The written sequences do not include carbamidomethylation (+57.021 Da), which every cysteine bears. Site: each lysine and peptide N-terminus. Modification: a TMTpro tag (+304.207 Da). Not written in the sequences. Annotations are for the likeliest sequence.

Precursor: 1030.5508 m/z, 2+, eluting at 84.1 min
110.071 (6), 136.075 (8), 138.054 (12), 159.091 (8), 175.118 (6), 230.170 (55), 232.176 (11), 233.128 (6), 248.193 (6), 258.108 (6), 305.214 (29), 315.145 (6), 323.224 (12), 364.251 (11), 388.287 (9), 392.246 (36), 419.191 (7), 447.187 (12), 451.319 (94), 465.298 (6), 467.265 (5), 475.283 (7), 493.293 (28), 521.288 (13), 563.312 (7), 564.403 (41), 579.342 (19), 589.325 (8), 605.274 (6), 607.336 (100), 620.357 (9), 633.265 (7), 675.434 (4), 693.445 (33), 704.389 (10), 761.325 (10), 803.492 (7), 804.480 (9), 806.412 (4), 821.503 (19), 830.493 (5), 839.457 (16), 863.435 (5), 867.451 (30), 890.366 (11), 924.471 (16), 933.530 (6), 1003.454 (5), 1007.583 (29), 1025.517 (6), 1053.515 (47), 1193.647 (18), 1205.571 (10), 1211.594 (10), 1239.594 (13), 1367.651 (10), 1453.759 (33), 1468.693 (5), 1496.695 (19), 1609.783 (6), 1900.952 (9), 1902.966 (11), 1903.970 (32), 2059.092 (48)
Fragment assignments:
- y1+ +K, 451.319
- y2+ +I, 564.403
- y3+ +E, 693.445
- y4+ +Q, 821.503
- y5+ +W, 1007.583
- y7+ +GE, 1193.647
- y9+ +PY, 1453.759
- b1+ +S, 392.246
- b2+ +T, 493.293
- b3+ +N, 607.336
- b4+ +P, 704.389
- b5+ +Y, 867.451
- b6+ +G, 924.471
- b7+ +E, 1053.515
- b8+ +W, 1239.594
- b9+ +Q, 1367.651
- b10+ +E, 1496.695
- b11+ +I, 1609.783
- y3-H2O+, 675.434
- y4-H2O+, 803.492
- y4-NH3+, 804.480
- b2-H2O+, 475.283
- b3-H2O+, 589.325
- a1+, 364.251
- a2+, 465.298
- a3+, 579.342
- a5+, 839.457
- a7+, 1025.517
- a8+, 1211.594
- a10+, 1468.693
- int QE, 258.108
- int WQ, 315.145
- int PYGE, 447.187
- int PYGEW, 633.265
- int PYGEWQ, 761.325
- immonium Y, 136.075
- immonium W, 159.091
- whole tag, 305.214
Best candidate: STNPYGEWQEIK
Confidence in the match: secure
Alternatives: none in contention
PTMs: only the fixed ones; Formula: C81[13C]14H144N18[15N]4O28; Calculated monoisotopic mass: 2059.0872 Da; Cleavages seen: 11 of 11; From protein: WW domain-binding protein 4 (Wbp4, Q61048); Protein's organism: Mus musculus

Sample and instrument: Species of origin: Mus musculus. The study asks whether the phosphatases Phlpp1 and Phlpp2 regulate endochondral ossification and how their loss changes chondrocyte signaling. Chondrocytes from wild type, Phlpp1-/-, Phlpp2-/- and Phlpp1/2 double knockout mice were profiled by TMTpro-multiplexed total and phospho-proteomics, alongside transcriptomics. The proteins had been digested by trypsin. Mass spectrometer used: Orbitrap Fusion Lumos.